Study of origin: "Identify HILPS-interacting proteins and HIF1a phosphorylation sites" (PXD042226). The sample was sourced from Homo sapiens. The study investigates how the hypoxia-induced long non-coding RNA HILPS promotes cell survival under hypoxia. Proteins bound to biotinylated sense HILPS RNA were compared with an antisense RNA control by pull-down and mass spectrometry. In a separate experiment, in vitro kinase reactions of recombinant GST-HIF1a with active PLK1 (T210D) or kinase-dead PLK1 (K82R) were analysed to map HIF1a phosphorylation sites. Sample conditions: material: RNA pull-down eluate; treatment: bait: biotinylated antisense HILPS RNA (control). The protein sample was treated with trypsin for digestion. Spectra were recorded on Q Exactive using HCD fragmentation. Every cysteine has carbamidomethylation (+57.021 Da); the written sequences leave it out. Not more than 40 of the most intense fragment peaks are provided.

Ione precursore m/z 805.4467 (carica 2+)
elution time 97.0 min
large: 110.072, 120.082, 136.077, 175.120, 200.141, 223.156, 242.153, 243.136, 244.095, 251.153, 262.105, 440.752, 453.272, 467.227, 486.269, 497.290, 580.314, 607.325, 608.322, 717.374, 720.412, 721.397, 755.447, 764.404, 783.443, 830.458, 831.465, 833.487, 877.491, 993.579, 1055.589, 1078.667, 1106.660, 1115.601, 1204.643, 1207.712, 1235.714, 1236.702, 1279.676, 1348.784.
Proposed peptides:
* TLRDPSLPLLELQD, 99%
Modifications: none
Elemental formula: C71H120N18O24
Error: +4.1 ppm
Matched intensity: 41%
Bond coverage: 7 of 13
Observed mass: 1608.879 Da
Stretches of unproven order: T1-D4, P5-L7, Q13-D14
Peak labels:
244.095,y2-H2O
262.105,y2
440.752,b8^2
453.272,internal PLLE
486.269,b4
497.290,b9^2
755.447,a7
783.443,b7
993.579,b9
1078.667,a10
1106.660,b10
1207.712,a11
1235.714,b11
1348.784,b12